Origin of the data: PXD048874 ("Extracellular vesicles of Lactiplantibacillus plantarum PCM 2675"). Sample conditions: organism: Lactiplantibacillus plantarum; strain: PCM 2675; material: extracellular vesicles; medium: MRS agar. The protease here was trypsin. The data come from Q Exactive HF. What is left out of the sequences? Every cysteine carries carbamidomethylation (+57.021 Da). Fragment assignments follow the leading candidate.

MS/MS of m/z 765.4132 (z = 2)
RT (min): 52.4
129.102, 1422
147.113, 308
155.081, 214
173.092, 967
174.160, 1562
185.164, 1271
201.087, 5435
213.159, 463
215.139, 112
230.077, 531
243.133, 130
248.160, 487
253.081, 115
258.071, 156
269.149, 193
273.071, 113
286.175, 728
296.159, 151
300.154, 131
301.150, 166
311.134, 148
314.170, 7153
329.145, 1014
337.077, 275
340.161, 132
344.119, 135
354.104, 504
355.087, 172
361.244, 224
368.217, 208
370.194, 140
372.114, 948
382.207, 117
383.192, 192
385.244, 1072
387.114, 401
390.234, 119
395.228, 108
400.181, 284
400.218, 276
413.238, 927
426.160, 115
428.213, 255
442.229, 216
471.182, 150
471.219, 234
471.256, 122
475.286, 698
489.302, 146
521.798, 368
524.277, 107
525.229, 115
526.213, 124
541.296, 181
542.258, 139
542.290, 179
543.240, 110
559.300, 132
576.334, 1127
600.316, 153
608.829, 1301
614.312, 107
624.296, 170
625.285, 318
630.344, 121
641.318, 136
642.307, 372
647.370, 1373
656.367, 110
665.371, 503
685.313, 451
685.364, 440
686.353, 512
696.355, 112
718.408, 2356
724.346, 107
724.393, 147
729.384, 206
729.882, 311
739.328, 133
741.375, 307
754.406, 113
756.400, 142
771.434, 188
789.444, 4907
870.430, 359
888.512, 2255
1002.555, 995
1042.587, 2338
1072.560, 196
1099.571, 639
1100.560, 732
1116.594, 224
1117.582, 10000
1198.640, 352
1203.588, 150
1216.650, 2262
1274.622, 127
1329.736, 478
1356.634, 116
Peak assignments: {"y1": 147.113, "y2": 248.160, "y3": 361.244, "y4": 475.286, "y5": 576.334, "y6": 647.370, "y7": 718.408, "y8": 789.444, "y8 2+": 395.228, "y9": 888.512, "y10": 1002.555, "y11": 1117.582, "y11 2+": 559.300, "y12": 1216.650, "y12 2+": 608.829, "y13": 1329.736, "y13 2+": 665.371, "b2": 201.087, "b3": 314.170, "b4": 413.238, "b6": 642.307, "b7": 741.375, "y1-H2O": 129.102, "y6-NH3": 630.344, "y8-H2O": 771.434, "y11-H2O": 1099.571, "y11-NH3": 1100.560, "y12-H2O": 1198.640, "y12-NH3 2+": 600.316, "y13-H2O 2+": 656.367, "b3-H2O": 296.159, "b6-H2O": 624.296, "b6-NH3": 625.285, "b7-NH3": 724.346, "a2": 173.092, "a3": 286.175, "a4": 385.244, "a6": 614.312, "p-H2O 2+": 756.400, "int(LV-CO)": 185.164, "int(LV)": 213.159, "int(LT)": 215.139, "int(N(deam)N)": 230.077, "int(EL)": 243.133, "int(VN(deam)N)": 329.145, "int(N(deam)NVA)": 400.181, "int(ATNL)": 400.218, "int(VN(deam)NV)": 428.213, "int(LVN(deam)N)": 442.229}
Best candidate: AELVN(deam)NVAAATNLTK - high, 98%
Mods: deamidation on N5
Chemical formula: C65H112N18O24
Calculated monoisotopic mass: 1528.8097 Da
Share of listed intensity explained: 80%
Bonds covered: 13 of 14